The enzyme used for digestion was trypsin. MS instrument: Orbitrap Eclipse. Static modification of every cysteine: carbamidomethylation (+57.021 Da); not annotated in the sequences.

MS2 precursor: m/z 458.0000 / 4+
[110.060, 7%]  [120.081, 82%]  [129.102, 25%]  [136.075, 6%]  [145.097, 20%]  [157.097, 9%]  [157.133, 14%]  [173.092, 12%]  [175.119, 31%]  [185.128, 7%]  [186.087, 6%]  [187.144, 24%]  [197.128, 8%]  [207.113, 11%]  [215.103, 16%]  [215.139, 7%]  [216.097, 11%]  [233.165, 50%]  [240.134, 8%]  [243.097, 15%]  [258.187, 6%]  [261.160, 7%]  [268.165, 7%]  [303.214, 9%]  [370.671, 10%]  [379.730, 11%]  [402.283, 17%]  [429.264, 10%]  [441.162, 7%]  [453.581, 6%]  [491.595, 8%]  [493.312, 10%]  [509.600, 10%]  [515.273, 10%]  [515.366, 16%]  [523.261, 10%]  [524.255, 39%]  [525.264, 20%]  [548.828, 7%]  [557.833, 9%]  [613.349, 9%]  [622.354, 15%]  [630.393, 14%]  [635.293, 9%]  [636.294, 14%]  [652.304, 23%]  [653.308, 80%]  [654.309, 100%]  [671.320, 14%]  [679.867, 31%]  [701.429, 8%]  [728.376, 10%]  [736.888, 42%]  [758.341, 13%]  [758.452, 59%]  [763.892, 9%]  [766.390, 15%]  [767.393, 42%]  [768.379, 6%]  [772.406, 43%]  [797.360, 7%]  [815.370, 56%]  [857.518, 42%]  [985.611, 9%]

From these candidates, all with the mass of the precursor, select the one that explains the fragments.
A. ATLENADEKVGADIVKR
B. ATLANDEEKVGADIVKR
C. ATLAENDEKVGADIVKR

ATLANDEEKVGADIVKR, labeled B. Ion matches (b and y): 18 for A, 23 for B and 20 for C.

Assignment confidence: 0.99
Interpreted peaks: y(1) (175.119), y(2) (303.214), y(3) (402.283), y(4) (515.366), y(4)++ (258.187), y(5) (630.393), y(6) (701.429), y(7) (758.452), y(7)++ (379.730), y(8) (857.518), y(8)++ (429.264), y(9) (985.611), y(9)++ (493.312), y(10)++ (557.833), y(11)++ (622.354), y(12)++ (679.867), y(12)+++ (453.581), y(13)++ (736.888), y(13)+++ (491.595), y(14)++ (772.406), y(14)+++ (515.273), b(2) (173.092), b(15)++ (763.892), y(10)-H2O++ (548.828), y(11)-H2O++ (613.349), y(13)-NH3++ (728.376), b(3)-H2O (268.165), a(2) (145.097)